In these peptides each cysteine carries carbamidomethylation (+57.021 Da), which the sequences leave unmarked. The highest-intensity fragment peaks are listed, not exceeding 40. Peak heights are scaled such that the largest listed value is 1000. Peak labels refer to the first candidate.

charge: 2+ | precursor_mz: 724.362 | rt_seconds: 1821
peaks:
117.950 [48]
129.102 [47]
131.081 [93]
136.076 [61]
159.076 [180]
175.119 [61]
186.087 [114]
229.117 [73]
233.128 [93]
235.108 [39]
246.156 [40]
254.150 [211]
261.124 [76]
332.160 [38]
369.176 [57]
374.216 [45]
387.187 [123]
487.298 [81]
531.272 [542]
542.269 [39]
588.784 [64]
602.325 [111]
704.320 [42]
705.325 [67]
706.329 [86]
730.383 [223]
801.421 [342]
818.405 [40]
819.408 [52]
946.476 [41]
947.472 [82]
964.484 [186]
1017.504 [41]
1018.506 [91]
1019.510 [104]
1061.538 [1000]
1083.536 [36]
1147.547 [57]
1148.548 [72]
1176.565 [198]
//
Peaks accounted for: y1 = 175.12 | y2 = 246.16 | y3 = 374.22 | y4 = 487.30 | y5 = 602.33 | y6 = 730.38 | y7 = 801.42 | y8 = 964.48 | y9 = 1061.54 | y9^2 = 531.27 | y10 = 1176.57 | y10^2 = 588.78 | b2 = 159.08 | b4 = 387.19 | y8-18 = 946.48 | b3-18 = 254.15 | b4-18 = 369.18 | a2 = 131.08 | internal LD = 229.12 | internal PY-28 = 233.13 | internal YA = 235.11 | internal PY = 261.12 | internal PYA = 332.16 | imm Y = 136.08
Candidates, best first:
#1 GTLDPYAQDLQAR (99%)
Mods: none; Formula: C62H98N18O22; Share of listed intensity explained: 80%; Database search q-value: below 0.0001; Stretches of unproven order: G1-T2

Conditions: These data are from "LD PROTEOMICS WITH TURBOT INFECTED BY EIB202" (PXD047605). Sample source (organism): Scophthalmus maximus. Sample conditions: material: liver lipid droplets; time: 48 hours post-injection; treatment: PBS injection (control). The peptides result from digestion with trypsin. Peptides were fragmented with HCD and the spectra were recorded on Q Exactive HF.